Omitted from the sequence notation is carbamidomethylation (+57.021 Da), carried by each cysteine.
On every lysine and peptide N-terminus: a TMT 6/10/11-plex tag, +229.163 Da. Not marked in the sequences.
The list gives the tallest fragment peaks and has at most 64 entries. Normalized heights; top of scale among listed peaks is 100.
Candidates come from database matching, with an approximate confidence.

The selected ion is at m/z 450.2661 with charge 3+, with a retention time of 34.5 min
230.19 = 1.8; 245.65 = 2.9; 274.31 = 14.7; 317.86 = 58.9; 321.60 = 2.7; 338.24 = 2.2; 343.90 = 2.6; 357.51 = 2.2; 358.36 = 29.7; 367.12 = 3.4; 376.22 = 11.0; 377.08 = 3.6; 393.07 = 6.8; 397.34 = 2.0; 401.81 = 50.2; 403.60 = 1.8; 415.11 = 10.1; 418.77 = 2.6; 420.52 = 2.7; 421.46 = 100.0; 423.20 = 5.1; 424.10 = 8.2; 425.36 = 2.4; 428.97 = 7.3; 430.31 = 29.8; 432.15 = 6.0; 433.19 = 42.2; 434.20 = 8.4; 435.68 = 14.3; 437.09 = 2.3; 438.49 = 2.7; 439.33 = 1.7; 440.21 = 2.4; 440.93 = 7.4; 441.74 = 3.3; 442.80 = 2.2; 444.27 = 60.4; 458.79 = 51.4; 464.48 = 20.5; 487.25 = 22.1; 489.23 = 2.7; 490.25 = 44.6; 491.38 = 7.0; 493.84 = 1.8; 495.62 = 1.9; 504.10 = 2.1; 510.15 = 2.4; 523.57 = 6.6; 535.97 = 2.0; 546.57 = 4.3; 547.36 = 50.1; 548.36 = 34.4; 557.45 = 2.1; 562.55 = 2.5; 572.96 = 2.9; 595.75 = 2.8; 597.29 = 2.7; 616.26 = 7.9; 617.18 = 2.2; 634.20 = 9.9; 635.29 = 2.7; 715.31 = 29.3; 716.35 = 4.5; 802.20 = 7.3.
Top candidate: DGTLVSGGGK
Reliability: very high
Mods: only the fixed ones
Elemental formula: C52[13C]8H103N13[15N]2O19
Share of listed intensity explained: 65%
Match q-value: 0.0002
Species: Mus musculus
Peak assignments:
y4^2: 274.31
y5^2: 317.86
b5^2 or y6-H2O^2: 358.36
y6^2: 367.12
y1: 376.22
y1+i: 377.08
b6^2: 401.81
y7^2: 424.10
b7^2: 430.31
y2: 433.19
y2+i: 434.20
precursor-H2O^3: 444.27
b8^2: 458.79
b9^2: 487.25
y3: 490.25
y3+i: 491.38
y4: 547.36
b4: 616.26
b4+i: 617.18
y5: 634.20
y5+i: 635.29
b5: 715.31

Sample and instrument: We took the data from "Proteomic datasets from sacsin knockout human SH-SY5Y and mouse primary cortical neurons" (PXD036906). Sample species: Mus musculus. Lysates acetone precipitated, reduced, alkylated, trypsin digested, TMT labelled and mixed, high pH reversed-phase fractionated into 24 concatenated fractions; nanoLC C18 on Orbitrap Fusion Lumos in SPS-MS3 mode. The digestion used trypsin. Fragment ions were generated by CID. Fragment masses are of low resolution, good to about 0.5 m/z.